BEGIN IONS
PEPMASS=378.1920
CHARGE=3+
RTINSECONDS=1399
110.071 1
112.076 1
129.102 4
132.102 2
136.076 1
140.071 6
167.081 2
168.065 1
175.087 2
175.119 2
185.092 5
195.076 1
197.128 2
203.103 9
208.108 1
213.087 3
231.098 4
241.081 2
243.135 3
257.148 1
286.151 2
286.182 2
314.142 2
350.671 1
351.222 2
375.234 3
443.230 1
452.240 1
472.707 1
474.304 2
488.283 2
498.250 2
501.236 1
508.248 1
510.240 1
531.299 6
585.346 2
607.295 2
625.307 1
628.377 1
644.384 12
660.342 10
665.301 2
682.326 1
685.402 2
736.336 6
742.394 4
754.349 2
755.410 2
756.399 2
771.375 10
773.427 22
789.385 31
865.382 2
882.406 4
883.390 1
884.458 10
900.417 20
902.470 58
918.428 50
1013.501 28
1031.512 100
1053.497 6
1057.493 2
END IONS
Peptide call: TEEERRAEL (0.99)
PTMs: none | Precursor error: +1.9 ppm | Explained intensity: 55% | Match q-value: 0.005 | Protein's organism: Homo sapiens | Measured neutral mass: 1131.554 Da | Residues the ladder does not order: R6-E8
Peak identities:
m/z 132.10: y1
m/z 203.10: a2
m/z 213.09: b2-18
m/z 231.10: b2
m/z 243.14: y2-18
m/z 286.15: internal ER
m/z 314.14: b5-18^2+
m/z 488.28: y4
m/z 501.24: b8^2+
m/z 644.38: y5
m/z 755.41: y6-18
m/z 756.40: y6-17
m/z 773.43: y6
m/z 884.46: y7-18
m/z 902.47: y7
m/z 1013.50: y8-18
m/z 1031.51: y8

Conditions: The sample under study is from Homo sapiens. Experimental condition: material: primary tumor tissue (colon); clinical group: colorectal adenocarcinoma; extract: HLA class I peptides (W6/32 immunoprecipitation). The peptides under study were measured in the absence of a protease digestion step. Spectrometer: Orbitrap Ascend.